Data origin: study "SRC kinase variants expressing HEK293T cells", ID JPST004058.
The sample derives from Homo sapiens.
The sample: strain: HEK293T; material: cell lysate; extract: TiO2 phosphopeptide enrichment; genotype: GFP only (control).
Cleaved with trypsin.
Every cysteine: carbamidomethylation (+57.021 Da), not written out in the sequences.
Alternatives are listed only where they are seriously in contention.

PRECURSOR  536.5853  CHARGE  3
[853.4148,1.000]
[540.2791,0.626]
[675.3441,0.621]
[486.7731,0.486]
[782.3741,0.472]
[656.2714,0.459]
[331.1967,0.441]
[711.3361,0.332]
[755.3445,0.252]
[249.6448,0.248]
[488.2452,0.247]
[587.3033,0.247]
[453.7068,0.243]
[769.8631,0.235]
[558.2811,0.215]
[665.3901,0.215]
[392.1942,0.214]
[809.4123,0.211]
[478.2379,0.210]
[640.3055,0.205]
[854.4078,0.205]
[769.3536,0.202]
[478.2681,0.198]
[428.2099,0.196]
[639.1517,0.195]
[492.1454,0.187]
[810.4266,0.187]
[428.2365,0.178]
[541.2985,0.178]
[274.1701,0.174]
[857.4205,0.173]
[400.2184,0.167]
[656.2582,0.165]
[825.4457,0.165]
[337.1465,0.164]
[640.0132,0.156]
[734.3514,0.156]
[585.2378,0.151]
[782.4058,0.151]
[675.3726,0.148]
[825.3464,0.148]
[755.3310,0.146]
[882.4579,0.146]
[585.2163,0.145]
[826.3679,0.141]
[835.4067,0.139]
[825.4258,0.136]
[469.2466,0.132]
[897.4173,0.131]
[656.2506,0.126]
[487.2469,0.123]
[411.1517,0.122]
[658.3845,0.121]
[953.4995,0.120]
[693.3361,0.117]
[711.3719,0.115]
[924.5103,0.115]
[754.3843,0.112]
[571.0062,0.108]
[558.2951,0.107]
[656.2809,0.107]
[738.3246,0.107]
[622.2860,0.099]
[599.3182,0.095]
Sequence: AAERPGEAAVASS(+79.97)PSK
Certainty: high, 85%
PTMs: phosphorylation on S13
Theoretical neutral mass: 1606.7352 Da
Precursor mass error: -0.7 ppm
Protein: Myristoylated alanine-rich C-kinase substrate (MARCKS, P29966)
Organism: Homo sapiens
Precursor neutral mass: 1606.734 Da
Specificity: one end was not made by the enzyme
Assigned peaks: 331.1967 is y3, 400.2184 is y4-H3PO4, 487.2469 is y5-H3PO4, 558.2951 is y6-H3PO4, 585.2378 is y5, 656.2714 is y6, 693.3361 is b7-H2O, 711.3361 is b7, 754.3843 is a8, 755.3310 is y7, 782.3741 is b8, 826.3679 is y8, 835.4067 is b9-H2O, 853.4148 is b9, 897.4173 is y9